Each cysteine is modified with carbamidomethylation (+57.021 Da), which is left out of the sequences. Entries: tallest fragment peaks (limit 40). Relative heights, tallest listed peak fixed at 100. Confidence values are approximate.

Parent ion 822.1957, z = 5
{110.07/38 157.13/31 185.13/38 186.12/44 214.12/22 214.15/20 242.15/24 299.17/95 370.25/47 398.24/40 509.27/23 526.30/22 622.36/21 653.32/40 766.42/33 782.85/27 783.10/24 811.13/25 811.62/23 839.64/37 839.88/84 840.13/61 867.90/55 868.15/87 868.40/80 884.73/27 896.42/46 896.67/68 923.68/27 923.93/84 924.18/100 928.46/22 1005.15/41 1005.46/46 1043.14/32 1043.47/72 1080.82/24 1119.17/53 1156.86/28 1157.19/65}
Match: LANVQLLDIDGGFVHSDGAISCHDM(ox)FDFLHLTGGGYAK (0.90)
Mods: oxidation on M25
Theoretical neutral mass: 4105.9302 Da
Mass error: +2.9 ppm
Intensity explained: 41%
Bonds covered: 10 of 37
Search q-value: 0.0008
Protein: Platelet-activating factor acetylhydrolase IB subunit alpha2 (Pafah1b2, Q61206)
Observed mass: 4105.942 Da
Peak assignments:
imm H 110.07
a2 157.13
b2 185.13
internal GAI 242.15
b3 299.17
a4 370.25
b4 398.24
b5-NH3 509.27
b5 526.30
b6-NH3 622.36
y7 653.32
y24(3+) 884.73
y29(3+) 1043.14
y29(3+) 13C 1043.47
y30(3+) 1080.82
y31(3+) 1119.17
y32(3+) 1156.86
y32(3+) 13C 1157.19

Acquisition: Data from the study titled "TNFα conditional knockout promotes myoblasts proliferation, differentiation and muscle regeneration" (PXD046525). In terms of species, the sample is from Mus musculus. Sample conditions: material: primary myoblasts; genotype: floxed control (Tnf flox); time: 2 days differentiation; extract: cytoplasmic protein fraction. Proteolytic enzyme: trypsin. Instrument and fragmentation method: Orbitrap Exploris 480, HCD.